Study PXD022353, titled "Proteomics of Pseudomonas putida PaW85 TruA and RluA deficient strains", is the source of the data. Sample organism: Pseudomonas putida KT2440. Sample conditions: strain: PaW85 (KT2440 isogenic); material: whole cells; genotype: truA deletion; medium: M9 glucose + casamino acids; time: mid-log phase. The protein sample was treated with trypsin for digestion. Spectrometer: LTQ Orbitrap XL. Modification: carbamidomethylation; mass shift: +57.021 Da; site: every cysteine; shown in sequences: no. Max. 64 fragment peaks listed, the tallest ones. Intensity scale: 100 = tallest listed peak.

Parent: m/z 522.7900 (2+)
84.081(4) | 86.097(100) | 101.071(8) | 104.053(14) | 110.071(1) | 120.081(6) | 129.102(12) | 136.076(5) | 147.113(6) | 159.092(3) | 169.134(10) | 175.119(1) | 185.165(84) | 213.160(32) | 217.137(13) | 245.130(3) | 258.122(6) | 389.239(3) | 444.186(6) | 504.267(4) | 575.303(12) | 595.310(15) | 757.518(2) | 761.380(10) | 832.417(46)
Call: VIAWADIEK - 0.99
Mods: none
Elemental formula: C49H77N11O14
Theoretical neutral mass: 1043.5651 Da
Error: +0.3 ppm
Backbone bonds with an ion: 6 of 8
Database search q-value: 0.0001
Protein: Transcriptional regulator, Cro/CI family (PP_3896, Q88G30)
Species: Pseudomonas putida
Precursor neutral mass: 1043.565 Da
Residues whose order the peaks leave open: V1-I2, I7-E8
Peak identities: 147.11: y1, 389.24: y3, 504.27: y4, 575.30: y5, 761.38: y6, 832.42: y7, 213.16: b2, 129.10: y1-H2O, 185.17: a2, 258.12: internal-AW, 444.19: internal-AWAD, 84.08: imm. K-NH3, 86.10: imm. L/I, 159.09: imm. W